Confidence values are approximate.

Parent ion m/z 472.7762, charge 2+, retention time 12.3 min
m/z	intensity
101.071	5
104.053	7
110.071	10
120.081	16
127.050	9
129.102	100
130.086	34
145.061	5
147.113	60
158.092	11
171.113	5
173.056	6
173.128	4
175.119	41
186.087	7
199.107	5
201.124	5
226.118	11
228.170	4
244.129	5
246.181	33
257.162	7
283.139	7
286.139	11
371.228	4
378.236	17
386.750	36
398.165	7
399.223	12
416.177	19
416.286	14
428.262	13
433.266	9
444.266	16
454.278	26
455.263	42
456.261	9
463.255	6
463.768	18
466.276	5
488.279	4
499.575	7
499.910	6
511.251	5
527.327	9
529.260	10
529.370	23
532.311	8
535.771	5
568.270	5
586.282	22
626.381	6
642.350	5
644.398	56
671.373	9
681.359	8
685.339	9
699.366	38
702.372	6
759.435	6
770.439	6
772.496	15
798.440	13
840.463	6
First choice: GDKDLGIVK, secure
Formula: C41H73N11O14
Bonds covered: 8 of 8
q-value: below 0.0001
Measured neutral mass: 943.538 Da
Residues the ladder does not order: none
What each peak is: 147.113 y1, 246.181 y2, 416.286 y4, 529.370 y5, 644.398 y6, 772.496 y7, 386.750 y7(2+), 444.266 y8(2+), 173.056 b2, 416.177 b4, 529.260 b5, 586.282 b6, 699.366 b7, 798.440 b8, 129.102 y1-H2O, 130.086 y1-NH3, 228.170 y2-H2O, 626.381 y6-H2O, 378.236 y7-NH3(2+), 283.139 b3-H2O, 398.165 b4-H2O, 511.251 b5-H2O, 568.270 b6-H2O, 681.359 b7-H2O, 145.061 a2, 671.373 a7, 770.439 a8, 463.768 prec-H2O(2+), 171.113 internal LG, 244.129 internal DK, 286.139 internal DLG, 399.223 internal DLGI

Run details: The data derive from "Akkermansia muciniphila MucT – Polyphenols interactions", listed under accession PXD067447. The material is from Akkermansia muciniphila ATCC BAA-835. Experimental condition: strain: MucT (ATCC BAA-835); material: cells; medium: basal medium; treatment: vehicle control; time: 12 h. Enzyme: trypsin. Fragmentation by HCD; spectra measured on Orbitrap Exploris 480.